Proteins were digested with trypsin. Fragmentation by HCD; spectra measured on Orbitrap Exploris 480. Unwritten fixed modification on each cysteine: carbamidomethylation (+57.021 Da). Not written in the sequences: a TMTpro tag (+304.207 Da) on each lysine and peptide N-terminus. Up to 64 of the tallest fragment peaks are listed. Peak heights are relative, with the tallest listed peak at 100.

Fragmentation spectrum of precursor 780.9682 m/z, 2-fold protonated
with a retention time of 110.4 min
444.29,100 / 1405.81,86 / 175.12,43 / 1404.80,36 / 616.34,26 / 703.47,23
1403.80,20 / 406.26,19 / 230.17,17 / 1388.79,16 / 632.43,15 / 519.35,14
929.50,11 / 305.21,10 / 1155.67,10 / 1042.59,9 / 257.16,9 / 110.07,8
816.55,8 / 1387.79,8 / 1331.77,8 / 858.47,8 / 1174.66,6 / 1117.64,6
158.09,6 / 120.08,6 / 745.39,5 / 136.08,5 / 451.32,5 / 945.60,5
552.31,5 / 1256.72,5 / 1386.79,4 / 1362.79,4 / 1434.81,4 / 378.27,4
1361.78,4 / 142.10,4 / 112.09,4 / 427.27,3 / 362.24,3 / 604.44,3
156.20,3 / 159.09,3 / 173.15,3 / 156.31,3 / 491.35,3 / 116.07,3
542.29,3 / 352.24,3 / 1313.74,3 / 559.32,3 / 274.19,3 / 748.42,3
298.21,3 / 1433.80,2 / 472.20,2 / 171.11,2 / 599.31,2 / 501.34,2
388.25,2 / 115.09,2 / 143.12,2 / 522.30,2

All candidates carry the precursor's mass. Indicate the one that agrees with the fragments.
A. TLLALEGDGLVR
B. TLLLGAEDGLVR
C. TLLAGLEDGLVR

Answer: A, TLLALEGDGLVR. Count the b and y ions that match: 18 for A, 12 for B and 14 for C.

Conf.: almost certain
Assigned peaks: {"immonium R-NH3": 112.09, "int. GL-CO": 143.12, "y1-NH3": 158.09, "int. GL": 171.11, "y1": 175.12, "y2-NH3": 257.16, "y2": 274.19, "int. LLA": 298.21, "tag ion": 305.21, "a1": 378.27, "b1": 406.26, "y4-NH3": 427.27, "y4": 444.29, "a2": 491.35, "b2-H2O": 501.34, "b2": 519.35, "y5-NH3": 542.29, "y5": 559.32, "y6-NH3": 599.31, "a3": 604.44, "y6": 616.34, "b3": 632.43, "b4": 703.47, "y7": 745.39, "b5": 816.55, "y8": 858.47, "y9": 929.50, "b6": 945.60, "y10": 1042.59, "b8": 1117.64, "y11": 1155.67, "b9": 1174.66}